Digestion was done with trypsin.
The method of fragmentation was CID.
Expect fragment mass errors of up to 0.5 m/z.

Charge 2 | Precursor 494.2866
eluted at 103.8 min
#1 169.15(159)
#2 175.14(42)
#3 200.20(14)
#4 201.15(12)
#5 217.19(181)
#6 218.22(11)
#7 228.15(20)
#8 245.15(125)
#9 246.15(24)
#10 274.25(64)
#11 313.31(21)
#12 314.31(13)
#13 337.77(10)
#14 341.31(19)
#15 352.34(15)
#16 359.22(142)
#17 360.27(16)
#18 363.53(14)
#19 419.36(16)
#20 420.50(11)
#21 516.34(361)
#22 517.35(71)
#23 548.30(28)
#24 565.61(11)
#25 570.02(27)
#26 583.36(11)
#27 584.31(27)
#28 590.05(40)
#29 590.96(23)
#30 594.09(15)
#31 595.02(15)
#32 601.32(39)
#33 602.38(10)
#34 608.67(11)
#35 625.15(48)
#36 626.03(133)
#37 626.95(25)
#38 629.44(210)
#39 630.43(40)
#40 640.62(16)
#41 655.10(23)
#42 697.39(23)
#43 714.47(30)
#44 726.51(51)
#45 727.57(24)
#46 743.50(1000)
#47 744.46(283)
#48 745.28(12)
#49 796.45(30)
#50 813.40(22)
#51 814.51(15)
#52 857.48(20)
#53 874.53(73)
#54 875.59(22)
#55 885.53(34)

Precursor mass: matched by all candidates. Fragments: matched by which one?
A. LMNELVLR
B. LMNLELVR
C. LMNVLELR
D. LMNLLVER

B (LMNLELVR).

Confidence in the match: 0.99
Interpreted peaks:
y1 175.14
a2 217.19
b2-NH3 228.15
b2 245.15
y2 274.25
b3 359.22
b3 M+1 360.27
y4 516.34
y4 M+1 517.35
b5-NH3 584.31
b5 601.32
b5 M+1 602.38
y5 629.44
y5 M+1 630.43
b6-NH3 697.39
b6 714.47
y6-NH3 726.51
y6-NH3 M+1 727.57
y6 743.50
y6 M+1 744.46
b7-NH3 796.45
b7 813.40
b7 M+1 814.51
y7 874.53
y7 M+1 875.59